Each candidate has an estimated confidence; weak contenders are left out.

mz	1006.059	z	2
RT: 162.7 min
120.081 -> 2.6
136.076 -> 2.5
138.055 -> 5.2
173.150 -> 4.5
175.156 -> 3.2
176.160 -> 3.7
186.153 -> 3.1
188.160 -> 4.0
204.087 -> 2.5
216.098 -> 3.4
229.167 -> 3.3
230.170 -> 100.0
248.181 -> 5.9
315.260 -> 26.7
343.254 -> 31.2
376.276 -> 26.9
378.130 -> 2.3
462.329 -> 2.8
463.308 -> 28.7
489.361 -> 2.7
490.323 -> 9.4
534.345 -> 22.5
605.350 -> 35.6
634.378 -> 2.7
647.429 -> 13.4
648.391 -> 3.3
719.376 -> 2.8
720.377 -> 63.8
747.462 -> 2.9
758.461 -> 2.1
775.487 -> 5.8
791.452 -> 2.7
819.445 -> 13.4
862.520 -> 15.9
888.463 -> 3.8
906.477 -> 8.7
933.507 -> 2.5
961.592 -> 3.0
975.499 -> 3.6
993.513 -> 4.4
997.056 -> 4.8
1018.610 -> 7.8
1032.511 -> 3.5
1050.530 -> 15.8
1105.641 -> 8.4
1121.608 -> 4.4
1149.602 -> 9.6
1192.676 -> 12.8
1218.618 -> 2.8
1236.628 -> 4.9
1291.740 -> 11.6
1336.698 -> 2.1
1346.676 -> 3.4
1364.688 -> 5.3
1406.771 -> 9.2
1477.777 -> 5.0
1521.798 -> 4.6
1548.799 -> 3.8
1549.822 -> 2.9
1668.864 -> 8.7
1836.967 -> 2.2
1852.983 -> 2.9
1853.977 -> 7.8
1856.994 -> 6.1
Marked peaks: 376.276 [y1 +K[TMT6plex]]; 463.308 [y2 +S]; 534.345 [y3 +A]; 647.429 [y4 +L]; 775.487 [y5 +Q]; 862.520 [y6 +S]; 961.592 [y7 +V]; 1018.610 [y8 +G]; 1105.641 [y9 +S]; 1192.676 [y10 +S]; 1291.740 [y11 +V]; 1406.771 [y12 +D]; 1521.798 [y13 +D]; 1668.864 [y14 +F]; 343.254 [b1 +[TMT6plex]-I]; 490.323 [b2 +F]; 605.350 [b3 +D]; 720.377 [b4 +D]; 819.445 [b5 +V]; 906.477 [b6 +S]; 993.513 [b7 +S]; 1050.530 [b8 +G]; 1149.602 [b9 +V]; 1236.628 [b10 +S]; 1364.688 [b11 +Q]; 1477.777 [b12 +L]; 1548.799 [b13 +A]; 758.461 [y5-NH3]; 888.463 [b6-H2O]; 975.499 [b7-H2O]; 1032.511 [b8-H2O]; 1218.618 [b10-H2O]; 1346.676 [b11-H2O]; 315.260 [a1]; 462.329 [a2]; 791.452 [a5]; 1121.608 [a9]; 1336.698 [a11]; 997.056 [prec-H2O++]; 216.098 [internal SQ]; 378.130 [internal FDD]; 120.081 [immonium F]; 230.170 [cleaved tag]
Candidate: [TMT6plex]-IFDDVSSGVSQLASK[TMT6plex]
Est. probability: 99%
Alternatives: none close
Calculated mass: 2010.1039 Da
Intensity explained: 88%
Cleavages seen: 14 of 14
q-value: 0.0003
Source protein: ADP-ribosylation factor GTPase-activating protein 1 (ARFGAP1, Q8N6T3)
Protein's organism: Homo sapiens
Precursor neutral mass: 2010.103 Da

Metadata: The sample originates from Homo sapiens. Conditions of this sample: material: lung tissue; clinical group: never-smoker lung adenocarcinoma without EGFR or ALK alteration; extract: tryptic peptides, high-pH reversed-phase fraction, global proteome; fraction: 6. Protease: trypsin. MS2 spectra: HCD, acquired on Q Exactive.